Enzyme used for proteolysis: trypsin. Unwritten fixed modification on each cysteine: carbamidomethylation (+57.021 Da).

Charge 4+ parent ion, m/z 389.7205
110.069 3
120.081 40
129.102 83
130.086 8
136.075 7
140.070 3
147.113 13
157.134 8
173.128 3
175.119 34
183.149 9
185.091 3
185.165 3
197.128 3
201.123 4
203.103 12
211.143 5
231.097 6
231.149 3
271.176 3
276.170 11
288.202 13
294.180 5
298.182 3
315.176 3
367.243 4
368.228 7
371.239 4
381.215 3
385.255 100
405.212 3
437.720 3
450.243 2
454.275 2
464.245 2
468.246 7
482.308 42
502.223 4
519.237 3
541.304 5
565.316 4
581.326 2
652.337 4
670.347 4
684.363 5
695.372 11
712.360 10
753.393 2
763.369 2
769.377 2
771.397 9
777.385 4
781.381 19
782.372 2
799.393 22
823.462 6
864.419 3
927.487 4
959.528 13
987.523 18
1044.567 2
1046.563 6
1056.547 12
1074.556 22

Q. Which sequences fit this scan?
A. FKEESRPLSPPLR 99%

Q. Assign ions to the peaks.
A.
y3+	385.255
y4+	482.308
immonium F	120.081
y1+	175.119
b9+	1074.556
b8+	987.523
y2+	288.202
a8+	959.528
b9-H2O+	1056.547
b2+	276.170
internal PL-CO	183.149
y3-NH3+	368.228
a9+	1046.563
internal PL	211.143
internal EESR	502.223
internal LS	201.123
b6+	777.385
y3-H2O+	367.243
b3+	405.212
y2-NH3+	271.176
internal SP	185.091
b7++	437.720
internal LS-CO	173.128
internal SRPL	454.275

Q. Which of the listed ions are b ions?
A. b2, b3, b6, b7, b8 and b9.

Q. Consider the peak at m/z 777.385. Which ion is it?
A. m/z 777.385 = b6+; the first 6 residues (FKEESR), charge 1+.